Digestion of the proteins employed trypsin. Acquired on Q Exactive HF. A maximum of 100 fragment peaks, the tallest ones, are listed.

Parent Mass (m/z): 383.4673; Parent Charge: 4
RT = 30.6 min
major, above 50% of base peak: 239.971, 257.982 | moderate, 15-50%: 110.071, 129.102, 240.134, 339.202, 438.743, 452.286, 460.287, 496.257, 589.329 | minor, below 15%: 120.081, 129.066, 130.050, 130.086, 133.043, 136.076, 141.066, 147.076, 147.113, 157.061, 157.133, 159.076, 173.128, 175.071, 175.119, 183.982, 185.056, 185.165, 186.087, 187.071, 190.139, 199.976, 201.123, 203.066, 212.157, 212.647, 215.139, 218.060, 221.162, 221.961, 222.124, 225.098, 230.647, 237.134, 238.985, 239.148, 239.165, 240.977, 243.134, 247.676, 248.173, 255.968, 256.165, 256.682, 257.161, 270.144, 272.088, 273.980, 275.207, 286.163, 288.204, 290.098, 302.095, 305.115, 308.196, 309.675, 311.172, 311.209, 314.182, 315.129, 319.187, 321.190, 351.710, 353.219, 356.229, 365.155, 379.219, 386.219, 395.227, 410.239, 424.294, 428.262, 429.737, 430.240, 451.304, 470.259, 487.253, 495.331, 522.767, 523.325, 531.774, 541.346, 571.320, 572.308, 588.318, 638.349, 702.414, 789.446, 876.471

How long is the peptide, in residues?
Length: 14 residues.

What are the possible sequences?
1. QKVLADSSLEGQKK: 0.99

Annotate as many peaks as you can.
y1-H2O (129.102), y5 (589.329), y8 2+ (438.743), y4 (460.287), b3-NH3 (339.202), b2-NH3 (240.134), y9 2+ (496.257), b4-NH3 (452.286), y6 (702.414), y7 2+ (395.227), y1 (147.113), y10 2+ (531.774), y6 2+ (351.710), y7 (789.446), y5-H2O (571.320), internal DSS-H2O (272.088), y1-NH3 (130.086), y2 (275.207), y9-H2O 2+ (487.253), y5-H2O 2+ (286.163), y11 2+ (588.318), b6-NH3 (638.349), b3 (356.229), y8 (876.471), y5-NH3 (572.308), b5-NH3 (523.325), y8-H2O 2+ (429.737), y10-H2O 2+ (522.767), internal EGQ (315.129), b4-H2O (451.304), y4 2+ (230.647), b2 (257.161), b2-H2O (239.148), internal DSS (290.098), internal GQK (314.182), b6-H2O 2+ (319.187), y7-H2O 2+ (386.219)

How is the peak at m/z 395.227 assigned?
The signal at m/z 395.227 is annotated y7 2+: the last 7 residues (SLEGQKK), charge 2+.

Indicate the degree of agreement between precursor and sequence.
Calc. m/z 383.4676, error -0.8 ppm.